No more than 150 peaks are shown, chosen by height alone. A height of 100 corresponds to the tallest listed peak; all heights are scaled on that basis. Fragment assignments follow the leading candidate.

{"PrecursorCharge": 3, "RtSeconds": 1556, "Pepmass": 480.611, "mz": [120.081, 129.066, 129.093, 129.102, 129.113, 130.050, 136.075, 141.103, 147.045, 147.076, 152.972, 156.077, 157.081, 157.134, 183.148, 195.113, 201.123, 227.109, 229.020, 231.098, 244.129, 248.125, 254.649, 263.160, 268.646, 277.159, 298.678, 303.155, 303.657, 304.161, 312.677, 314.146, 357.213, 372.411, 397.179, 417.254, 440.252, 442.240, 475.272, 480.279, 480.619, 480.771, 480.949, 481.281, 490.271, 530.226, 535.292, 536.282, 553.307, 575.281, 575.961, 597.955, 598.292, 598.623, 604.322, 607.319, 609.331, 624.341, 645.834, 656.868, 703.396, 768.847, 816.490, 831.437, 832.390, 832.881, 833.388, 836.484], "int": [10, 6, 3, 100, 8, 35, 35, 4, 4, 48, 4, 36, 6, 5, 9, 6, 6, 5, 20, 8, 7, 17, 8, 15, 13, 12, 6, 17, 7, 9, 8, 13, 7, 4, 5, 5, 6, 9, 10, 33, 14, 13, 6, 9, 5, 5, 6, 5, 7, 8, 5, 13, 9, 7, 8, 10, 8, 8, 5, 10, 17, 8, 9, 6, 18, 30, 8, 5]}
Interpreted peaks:
m/z 147.08: y1
m/z 130.05: y1-NH3
m/z 703.40: y6
m/z 248.13: y2
m/z 268.65: b5-NH3²⁺
m/z 277.16: b5²⁺
m/z 607.32: b6-NH3
m/z 816.49: y7
m/z 604.32: y5
m/z 231.10: y2-NH3
m/z 312.68: b6²⁺
m/z 624.34: b6
m/z 553.31: b5
m/z 357.21: internal VKE
m/z 129.07: y1-H2O
m/z 535.29: b5-H2O
m/z 836.48: b8
m/z 536.28: b5-NH3
m/z 397.18: internal TSHA
Top hit: KVTSHAIVKEVTQ
Match confidence: very high
Theoretical neutral mass: 1438.8144 Da
Share of listed intensity explained: 28%
Backbone bonds with an ion: 6 of 12
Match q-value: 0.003
Protein match: Neurofilament medium polypeptide (NEFM, P07197)
Protein's organism: Homo sapiens
Peptide ends: one end was not made by the enzyme

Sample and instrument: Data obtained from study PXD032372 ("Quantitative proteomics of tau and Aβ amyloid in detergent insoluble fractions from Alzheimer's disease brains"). The biological source of the sample is Homo sapiens. Sample conditions: material: frontal cortex; clinical group: Alzheimer's disease. Protease for the digest: Lys-N. Fragmentation was carried out by HCD, with Orbitrap Eclipse as the instrument.